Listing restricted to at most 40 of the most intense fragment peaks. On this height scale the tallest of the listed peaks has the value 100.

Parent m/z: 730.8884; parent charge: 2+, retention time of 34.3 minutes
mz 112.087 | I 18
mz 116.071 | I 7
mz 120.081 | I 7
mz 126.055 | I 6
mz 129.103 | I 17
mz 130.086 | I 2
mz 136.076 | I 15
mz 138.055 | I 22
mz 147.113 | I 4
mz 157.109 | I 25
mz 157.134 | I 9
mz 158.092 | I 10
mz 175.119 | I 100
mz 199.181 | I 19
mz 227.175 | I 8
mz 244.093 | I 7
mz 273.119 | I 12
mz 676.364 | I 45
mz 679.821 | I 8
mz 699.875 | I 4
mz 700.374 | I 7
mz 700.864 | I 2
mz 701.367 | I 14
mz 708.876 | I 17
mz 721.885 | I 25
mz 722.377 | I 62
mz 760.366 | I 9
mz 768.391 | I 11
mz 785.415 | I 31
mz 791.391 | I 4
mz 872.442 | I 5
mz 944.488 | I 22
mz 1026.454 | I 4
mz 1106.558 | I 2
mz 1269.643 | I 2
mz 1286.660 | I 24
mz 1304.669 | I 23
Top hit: RPTTTIDSVTVDR [firm]
Cleavages seen: 5 of 12
Residues the ladder does not order: P2-I6, V9-D12
Matched peaks:
mz 112.087 | I 18 | label imm(R-NH3)
mz 116.071 | I 7 | label none
mz 120.081 | I 7 | label none
mz 126.055 | I 6 | label none
mz 129.103 | I 17 | label none
mz 130.086 | I 2 | label none
mz 136.076 | I 15 | label none
mz 138.055 | I 22 | label none
mz 147.113 | I 4 | label none
mz 157.109 | I 25 | label y(1)-H2O
mz 157.134 | I 9 | label none
mz 158.092 | I 10 | label y(1)-NH3
mz 175.119 | I 100 | label y(1)
mz 199.181 | I 19 | label none
mz 227.175 | I 8 | label none
mz 244.093 | I 7 | label none
mz 273.119 | I 12 | label y(2)-NH3
mz 676.364 | I 45 | label y(6)
mz 679.821 | I 8 | label none
mz 699.875 | I 4 | label none
mz 700.374 | I 7 | label none
mz 700.864 | I 2 | label none
mz 701.367 | I 14 | label none
mz 708.876 | I 17 | label none
mz 721.885 | I 25 | label prec-H2O 2+
mz 722.377 | I 62 | label prec-NH3 2+
mz 760.366 | I 9 | label none
mz 768.391 | I 11 | label b(7)-NH3
mz 785.415 | I 31 | label b(7)
mz 791.391 | I 4 | label y(7)
mz 872.442 | I 5 | label b(8)
mz 944.488 | I 22 | label none
mz 1026.454 | I 4 | label none
mz 1106.558 | I 2 | label none
mz 1269.643 | I 2 | label b(12)-NH3
mz 1286.660 | I 24 | label b(12)
mz 1304.669 | I 23 | label y(12)

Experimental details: The sample was taken from Arabidopsis thaliana. The sample: strain: Col-0; material: roots; treatment: naphthyl acetic acid; dose: 5 µM; time: 3 days after treatment (17 days growth); medium: 0.3x Murashige and Skoog, 1% sucrose, liquid; extract: anti-GFP co-immunoprecipitation of crosslinked microsomes. Proteins were cut into peptides with trypsin. Recorded on Q Exactive.